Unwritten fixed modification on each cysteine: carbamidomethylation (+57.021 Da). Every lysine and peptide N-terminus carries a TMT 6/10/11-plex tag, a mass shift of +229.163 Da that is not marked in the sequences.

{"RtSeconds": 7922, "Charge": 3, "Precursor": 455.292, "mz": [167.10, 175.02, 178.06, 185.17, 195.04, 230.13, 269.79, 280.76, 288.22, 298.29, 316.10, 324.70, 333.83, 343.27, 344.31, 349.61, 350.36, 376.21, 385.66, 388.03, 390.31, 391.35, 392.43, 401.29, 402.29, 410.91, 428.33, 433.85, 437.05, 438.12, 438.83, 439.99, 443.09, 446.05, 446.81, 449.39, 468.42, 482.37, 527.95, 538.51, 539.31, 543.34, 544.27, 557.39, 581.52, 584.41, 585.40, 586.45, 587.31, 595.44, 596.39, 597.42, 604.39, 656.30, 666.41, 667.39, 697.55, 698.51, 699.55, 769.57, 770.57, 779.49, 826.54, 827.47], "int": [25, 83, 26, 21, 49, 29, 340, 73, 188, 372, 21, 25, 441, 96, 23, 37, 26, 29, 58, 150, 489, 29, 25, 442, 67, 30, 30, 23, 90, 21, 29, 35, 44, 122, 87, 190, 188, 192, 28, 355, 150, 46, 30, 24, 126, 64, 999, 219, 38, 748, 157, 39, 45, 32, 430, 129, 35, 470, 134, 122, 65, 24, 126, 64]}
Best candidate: DHILAILALR (leaning, 65%); alternatively DHIALILALR (doubtful, 30%)
Observed mass: 1362.854 Da
Matched peaks, assuming the first:
m/z 175.02: y1+
m/z 288.22: y2+
m/z 585.40: y5+
m/z 769.57: y7+
m/z 482.37: b2+
m/z 298.29: b3++
m/z 779.49: b5+
m/z 390.31: b5++
m/z 595.44: b9++ or b3+
m/z 449.39: p-H2O+++
m/z 586.45: y5+ isotope
m/z 770.57: y7+ isotope

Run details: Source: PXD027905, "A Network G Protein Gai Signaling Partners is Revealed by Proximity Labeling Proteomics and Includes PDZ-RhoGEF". The sample is from Homo sapiens. enzyme=trypsin. MS/MS on Orbitrap Fusion, fragmentation by CID. Fragment m/z values are accurate only to about 0.5.